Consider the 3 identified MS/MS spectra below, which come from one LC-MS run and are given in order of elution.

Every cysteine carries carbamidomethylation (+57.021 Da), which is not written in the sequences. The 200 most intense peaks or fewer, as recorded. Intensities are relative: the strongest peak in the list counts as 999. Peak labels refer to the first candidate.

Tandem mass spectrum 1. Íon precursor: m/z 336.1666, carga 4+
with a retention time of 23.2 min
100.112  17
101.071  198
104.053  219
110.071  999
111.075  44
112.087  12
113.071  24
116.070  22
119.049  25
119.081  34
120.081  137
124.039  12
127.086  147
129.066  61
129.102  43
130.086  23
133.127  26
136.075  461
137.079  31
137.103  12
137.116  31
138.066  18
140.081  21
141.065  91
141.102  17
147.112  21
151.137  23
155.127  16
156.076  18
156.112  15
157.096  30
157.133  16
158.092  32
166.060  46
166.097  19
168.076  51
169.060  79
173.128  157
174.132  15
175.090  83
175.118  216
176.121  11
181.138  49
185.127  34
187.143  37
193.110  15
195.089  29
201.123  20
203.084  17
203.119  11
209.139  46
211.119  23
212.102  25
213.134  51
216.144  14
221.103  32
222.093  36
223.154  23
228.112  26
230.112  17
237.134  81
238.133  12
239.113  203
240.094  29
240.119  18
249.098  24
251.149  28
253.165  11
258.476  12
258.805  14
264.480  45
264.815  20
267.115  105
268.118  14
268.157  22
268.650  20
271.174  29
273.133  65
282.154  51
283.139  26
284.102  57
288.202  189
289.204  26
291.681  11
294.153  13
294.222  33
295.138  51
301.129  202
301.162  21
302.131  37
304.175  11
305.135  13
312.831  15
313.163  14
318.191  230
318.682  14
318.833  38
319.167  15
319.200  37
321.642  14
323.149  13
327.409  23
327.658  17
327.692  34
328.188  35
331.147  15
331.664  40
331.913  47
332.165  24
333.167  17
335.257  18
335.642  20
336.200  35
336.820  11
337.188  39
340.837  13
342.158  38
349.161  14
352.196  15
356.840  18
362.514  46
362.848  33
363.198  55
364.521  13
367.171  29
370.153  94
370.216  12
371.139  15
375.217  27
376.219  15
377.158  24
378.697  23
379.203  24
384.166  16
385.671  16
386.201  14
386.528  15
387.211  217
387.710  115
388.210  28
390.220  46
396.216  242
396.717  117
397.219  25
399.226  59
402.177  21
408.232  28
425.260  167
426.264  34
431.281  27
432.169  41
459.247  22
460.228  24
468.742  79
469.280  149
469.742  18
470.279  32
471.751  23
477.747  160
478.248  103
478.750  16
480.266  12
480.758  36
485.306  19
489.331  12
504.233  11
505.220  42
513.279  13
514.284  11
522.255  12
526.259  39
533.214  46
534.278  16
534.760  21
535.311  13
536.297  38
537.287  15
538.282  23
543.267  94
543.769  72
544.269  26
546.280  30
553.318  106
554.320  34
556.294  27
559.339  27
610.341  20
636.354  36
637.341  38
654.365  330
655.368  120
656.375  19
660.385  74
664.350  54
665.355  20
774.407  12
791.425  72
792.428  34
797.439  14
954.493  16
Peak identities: 175.118 y1 +R, 288.202 y2 +L, 425.260 y3 +H, 213.134 y3²⁺, 553.318 y4 +Q, 654.365 y5 +T, 791.425 y6 +H, 396.216 y6²⁺, 264.480 y6³⁺, 954.493 y7 +Y, 477.747 y7²⁺, 318.833 y7³⁺, 543.267 y8²⁺ +M, 362.514 y8³⁺, 271.174 y2-NH3, 408.232 y3-NH3, 535.311 y4-H2O, 536.297 y4-NH3, 268.650 y4-NH3²⁺, 636.354 y5-H2O, 637.341 y5-NH3, 318.682 y5-H2O²⁺, 387.211 y6-H2O²⁺, 468.742 y7-H2O²⁺, 168.076 b2-H2O, 169.060 b2-NH3, 239.113 b3-H2O, 240.094 b3-NH3, 370.153 b4-H2O, 371.139 b4-NH3, 533.214 b5-H2O, 101.071 a1, 158.092 a2, 331.664 parent-H2O⁴⁺, 331.913 parent-NH3⁴⁺, 129.066 int. GA, 175.090 int. AM-CO, 203.084 int. AM, 212.102 int. TQ-H2O, 223.154 int. HL-CO, 230.112 int. TQ, 251.149 int. HL, 273.133 int. YH-CO, 301.129 int. YH, 349.161 int. HTQ-H2O, 367.171 int. HTQ, 384.166 int. YHT-H2O, 402.177 int. YHT, 432.169 int. MYH, 504.233 int. HTQH, 104.053 M immonium, 110.071 H immonium, 112.087 R-NH3 immonium, 136.075 Y immonium, 111.075 H immonium+i, 137.079 Y immonium+i, 176.121 y1+i, 240.119 b3-H2O+i, 264.815 y6³⁺+i, 289.204 y2+i, 302.131 int. YH+i, 319.167 y7³⁺+i, 332.165 parent-NH3⁴⁺+i, 362.848 y8³⁺+i, 387.710 y6-H2O²⁺+i, 388.210 y6-H2O²⁺+2i, 396.717 y6²⁺+i, 397.219 y6²⁺+2i, 426.264 y3+i, 478.248 y7²⁺+i, 478.750 y7²⁺+2i, 543.769 y8²⁺+i, 544.269 y8²⁺+2i, 554.320 y4+i, 655.368 y5+i, 656.375 y5+2i, 792.428 y6+i
Candidate: QGAMYHTQHLR
Estimated confidence: very strong
Elemental formula: C57H88N20O16S
Monoisotopic mass: 1340.6408 Da
Precursor error: -2.6 ppm
Order not shown by the fragments: Q1-A3

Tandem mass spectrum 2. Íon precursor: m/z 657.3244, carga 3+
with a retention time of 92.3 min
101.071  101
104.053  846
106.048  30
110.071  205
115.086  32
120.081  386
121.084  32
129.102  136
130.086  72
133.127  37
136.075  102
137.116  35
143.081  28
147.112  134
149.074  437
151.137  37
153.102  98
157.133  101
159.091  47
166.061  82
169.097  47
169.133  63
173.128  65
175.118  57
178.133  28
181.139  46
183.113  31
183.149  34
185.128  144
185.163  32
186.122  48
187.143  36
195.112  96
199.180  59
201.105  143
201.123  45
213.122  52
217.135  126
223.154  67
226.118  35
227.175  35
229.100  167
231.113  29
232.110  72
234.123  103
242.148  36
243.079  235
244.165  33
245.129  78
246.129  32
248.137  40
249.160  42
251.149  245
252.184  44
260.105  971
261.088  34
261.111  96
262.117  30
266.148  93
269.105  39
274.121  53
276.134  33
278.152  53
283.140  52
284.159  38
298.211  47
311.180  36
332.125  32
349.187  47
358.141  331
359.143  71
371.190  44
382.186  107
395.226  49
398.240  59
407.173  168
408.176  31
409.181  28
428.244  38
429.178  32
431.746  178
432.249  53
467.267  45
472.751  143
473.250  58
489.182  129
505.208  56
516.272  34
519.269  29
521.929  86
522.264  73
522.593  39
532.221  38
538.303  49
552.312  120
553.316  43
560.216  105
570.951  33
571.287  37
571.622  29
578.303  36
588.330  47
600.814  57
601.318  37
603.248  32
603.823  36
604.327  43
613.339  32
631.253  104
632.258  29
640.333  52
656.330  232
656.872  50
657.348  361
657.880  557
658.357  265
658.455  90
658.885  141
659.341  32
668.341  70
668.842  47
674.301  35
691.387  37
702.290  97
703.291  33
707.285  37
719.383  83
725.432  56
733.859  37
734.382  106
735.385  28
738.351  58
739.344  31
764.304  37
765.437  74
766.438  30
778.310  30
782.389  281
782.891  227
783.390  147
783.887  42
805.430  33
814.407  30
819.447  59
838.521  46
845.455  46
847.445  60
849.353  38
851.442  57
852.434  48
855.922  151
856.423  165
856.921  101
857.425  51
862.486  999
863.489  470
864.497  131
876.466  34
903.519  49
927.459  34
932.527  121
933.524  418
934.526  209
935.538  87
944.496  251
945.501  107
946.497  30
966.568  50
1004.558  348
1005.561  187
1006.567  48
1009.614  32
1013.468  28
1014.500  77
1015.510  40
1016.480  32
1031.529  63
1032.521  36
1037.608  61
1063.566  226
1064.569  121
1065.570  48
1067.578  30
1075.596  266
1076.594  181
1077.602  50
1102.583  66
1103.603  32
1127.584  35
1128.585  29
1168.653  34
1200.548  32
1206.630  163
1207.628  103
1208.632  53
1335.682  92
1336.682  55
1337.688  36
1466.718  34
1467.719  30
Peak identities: 147.112 y1 +K, 398.240 y4 +PPG, 552.312 y6 +PG, 765.437 y8 +GR, 862.486 y9 +P, 431.746 y9²⁺, 933.524 y10 +A, 467.267 y10²⁺, 1004.558 y11 +A, 1075.596 y12 +A, 538.303 y12²⁺, 1206.630 y13 +M, 603.823 y13²⁺, 1335.682 y14 +E, 668.341 y14²⁺, 1466.718 y15 +M, 733.859 y15²⁺, 782.389 y16²⁺ +P, 521.929 y16³⁺, 855.922 y17²⁺ +F, 570.951 y17³⁺, 260.105 b2 +MQ, 407.173 b3 +F, 764.304 b6 +PME, 129.102 y1-H2O, 130.086 y1-NH3, 186.122 y2-H2O, 284.159 y3-NH3, 691.387 y7-NH3, 845.455 y9-NH3, 659.341 y14-H2O²⁺, 243.079 b2-NH3, 232.110 a2, 115.086 int. AA-CO, 143.081 int. AA, 169.097 int. AP, 195.112 int. PP, 201.105 int. PM-CO, 217.135 int. FP-CO, 226.118 int. APG, 229.100 int. PM, 245.129 int. FP, 248.137 int. QF-CO, 261.088 int. ME, 274.121 int. MAA, 276.134 int. QF, 311.180 int. PGR, 332.125 int. EMA, 349.187 int. PGPP, 358.141 int. PME, 489.182 int. PMEM, 505.208 int. FPME, 560.216 int. PMEMA, 631.253 int. PMEMAA, 101.071 Q immonium, 104.053 M immonium, 120.081 F immonium, 121.084 F immonium+i, 261.111 b2+i, 262.117 b2+2i, 359.143 int. PME+i, 408.176 b3+i, 432.249 y9²⁺+i, 522.264 y16³⁺+i, 553.316 y6+i, 571.287 y17³⁺+i, 571.622 y17³⁺+2i, 604.327 y13²⁺+i, 632.258 int. PMEMAA+i, 668.842 y14²⁺+i, 766.438 y8+i, 782.891 y16²⁺+i, 783.390 y16²⁺+2i, 783.887 y16²⁺+3i, 856.423 y17²⁺+i, 856.921 y17²⁺+2i, 857.425 y17²⁺+3i, 863.489 y9+i, 864.497 y9+2i, 934.526 y10+i, 1005.561 y11+i, 1006.567 y11+2i, 1076.594 y12+i, 1077.602 y12+2i, 1207.628 y13+i, 1208.632 y13+2i, 1336.682 y14+i, 1337.688 y14+2i, 1467.719 y15+i
Candidate: MQFPMEMAAAPGRPGPPGK
Estimated confidence: strong
Elemental formula: C86H136N24O23S3
Monoisotopic mass: 1968.9372 Da
Precursor error: +7.2 ppm
Order not shown by the fragments: M1-Q2, G12-R13, P14-G15, P16-G18

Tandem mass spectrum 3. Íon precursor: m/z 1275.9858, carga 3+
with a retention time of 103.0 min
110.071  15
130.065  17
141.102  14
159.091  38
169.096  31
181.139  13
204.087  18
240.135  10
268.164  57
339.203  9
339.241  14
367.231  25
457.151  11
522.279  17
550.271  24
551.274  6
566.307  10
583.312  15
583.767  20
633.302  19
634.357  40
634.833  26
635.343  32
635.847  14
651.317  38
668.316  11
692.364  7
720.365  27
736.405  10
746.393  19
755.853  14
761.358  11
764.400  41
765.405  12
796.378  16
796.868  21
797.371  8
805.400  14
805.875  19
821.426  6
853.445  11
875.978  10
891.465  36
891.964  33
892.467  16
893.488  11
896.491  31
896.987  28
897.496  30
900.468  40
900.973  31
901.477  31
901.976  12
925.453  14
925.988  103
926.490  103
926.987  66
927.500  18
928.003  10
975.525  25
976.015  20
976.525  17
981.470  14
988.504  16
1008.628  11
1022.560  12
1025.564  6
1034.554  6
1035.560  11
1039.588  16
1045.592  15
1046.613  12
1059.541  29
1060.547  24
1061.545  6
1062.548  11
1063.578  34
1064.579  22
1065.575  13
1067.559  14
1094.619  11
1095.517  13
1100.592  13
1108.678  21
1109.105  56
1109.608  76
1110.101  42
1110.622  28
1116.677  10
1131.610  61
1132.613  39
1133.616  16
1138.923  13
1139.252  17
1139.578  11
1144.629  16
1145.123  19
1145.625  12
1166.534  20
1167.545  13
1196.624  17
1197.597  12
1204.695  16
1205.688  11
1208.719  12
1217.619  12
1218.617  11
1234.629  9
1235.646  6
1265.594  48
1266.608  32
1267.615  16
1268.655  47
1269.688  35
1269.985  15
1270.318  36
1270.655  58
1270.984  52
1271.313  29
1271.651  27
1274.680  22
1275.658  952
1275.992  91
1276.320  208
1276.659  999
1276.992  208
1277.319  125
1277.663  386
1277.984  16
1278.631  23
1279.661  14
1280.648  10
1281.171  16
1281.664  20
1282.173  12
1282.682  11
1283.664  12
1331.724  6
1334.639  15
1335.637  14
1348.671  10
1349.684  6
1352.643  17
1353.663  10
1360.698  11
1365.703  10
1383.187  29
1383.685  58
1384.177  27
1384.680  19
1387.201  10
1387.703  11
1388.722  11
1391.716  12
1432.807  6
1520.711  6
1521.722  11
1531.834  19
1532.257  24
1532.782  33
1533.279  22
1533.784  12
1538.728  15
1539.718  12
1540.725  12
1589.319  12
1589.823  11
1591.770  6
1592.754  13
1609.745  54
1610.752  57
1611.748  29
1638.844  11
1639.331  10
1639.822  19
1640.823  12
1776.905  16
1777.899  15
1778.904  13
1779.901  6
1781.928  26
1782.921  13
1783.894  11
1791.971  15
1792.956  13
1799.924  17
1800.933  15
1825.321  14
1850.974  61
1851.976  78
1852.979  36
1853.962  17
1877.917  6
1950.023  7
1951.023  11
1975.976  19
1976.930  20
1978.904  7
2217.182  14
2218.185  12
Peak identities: 634.357 y5, 1034.554 y9, 1131.610 y10 +P, 566.307 y10²⁺, 1268.655 y11 +H, 634.833 y11²⁺, 1383.685 y12 +D, 692.364 y12²⁺, 1850.974 y17, 925.988 y17²⁺, 1950.023 y18 +V, 975.525 y18²⁺, 2217.182 y21 +PAV, 1109.105 y21²⁺, 1144.629 y22²⁺ +A, 1281.171 y24²⁺ +SW, 1638.844 y31²⁺, 1799.924 y34²⁺ +NAH, 550.271 b5, 651.317 b6 +T, 764.400 b7 +I, 821.426 b8 +G, 981.470 b9 +C, 1095.517 b10 +N, 1166.534 b11 +A, 583.767 b11²⁺, 1265.594 b12 +V, 633.302 b12²⁺, 1352.643 b13 +S, 1538.728 b14 +W, 1609.745 b15 +A, 1975.976 b19, 988.504 b19²⁺, 1279.661 b25²⁺, 1532.782 b30²⁺, 1783.894 b34²⁺, 1365.703 y12-H2O, 1100.592 y21-NH3²⁺, 746.393 b7-H2O, 1334.639 b13-H2O, 668.316 b13-NH3²⁺, 1520.711 b14-H2O, 761.358 b14-NH3²⁺, 1591.770 b15-H2O, 1592.754 b15-NH3, 796.378 b15-H2O²⁺, 796.868 b15-NH3²⁺, 522.279 a5, 736.405 a7, 1269.985 parent-H2O³⁺, 1275.992 parent³⁺, 141.102 int. AP-CO, 169.096 int. AP, 240.135 int. APA, 268.164 int. PAV, 339.203 int. APAV, 367.231 int. PAVV, 583.312 int. PGSLID, 110.071 H immonium, 159.091 W immonium, 551.274 b5+i, 765.405 b7+i, 797.371 b15-NH3²⁺+i, 926.490 y17²⁺+i, 926.987 y17²⁺+2i, 1109.608 y21²⁺+i, 1110.101 y21²⁺+2i, 1132.613 y10+i, 1133.616 y10+2i, 1145.123 y22²⁺+i, 1145.625 y22²⁺+2i, 1167.545 b11+i, 1266.608 b12+i, 1267.615 b12+2i, 1270.318 parent-H2O³⁺+i, 1270.655 parent-H2O³⁺+2i, 1270.984 parent-H2O³⁺+3i, 1276.320 parent³⁺+i, 1281.664 y24²⁺+i, 1282.173 y24²⁺+2i, 1282.682 y24²⁺+3i, 1335.637 b13-H2O+i, 1384.680 y12+i, 1521.722 b14-H2O+i, 1533.279 b30²⁺+i, 1533.784 b30²⁺+2i, 1610.752 b15+i, 1611.748 b15+2i, 1851.976 y17+i, 1852.979 y17+2i, 1951.023 y18+i, 2218.185 y21+i
Candidate: INNAHTIGCNAVSWAPAVVPGSLIDHPSGQKPNYIK
Estimated confidence: very strong
Elemental formula: C170H265N49O50S
Monoisotopic mass: 3824.9421 Da
Precursor error: -1.7 ppm
Order not shown by the fragments: I1-N2, N3-H5, P16-V18, P20-I24, S28-Q30, P32-Y34, I35-K36

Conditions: The biological material was derived from Homo sapiens. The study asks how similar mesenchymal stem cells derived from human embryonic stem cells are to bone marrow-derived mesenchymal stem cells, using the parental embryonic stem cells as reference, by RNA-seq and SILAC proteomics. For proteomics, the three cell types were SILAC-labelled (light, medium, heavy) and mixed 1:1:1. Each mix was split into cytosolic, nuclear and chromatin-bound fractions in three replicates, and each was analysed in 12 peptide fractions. Subcellular fractionation (cytosol, nucleus, chromatin); SILAC light/medium/heavy mixed 1:1:1; methanol/chloroform precipitation; Lys-C/trypsin digestion; peptide fractionation into 12 fractions; EASY nLC-II C18 100 min gradient; Q Exactive top-10 HCD DDA. Sample conditions: material: cultured cells; method: SILAC triplex (light, medium, heavy), Q Exactive HCD DDA; mixed cell types: embryonic stem cells, embryonic stem cell-derived MSC, bone marrow-derived MSC; extract: cytosolic protein fraction; fraction: 12. Enzyme used for proteolysis: trypsin. Spectra were acquired by HCD fragmentation.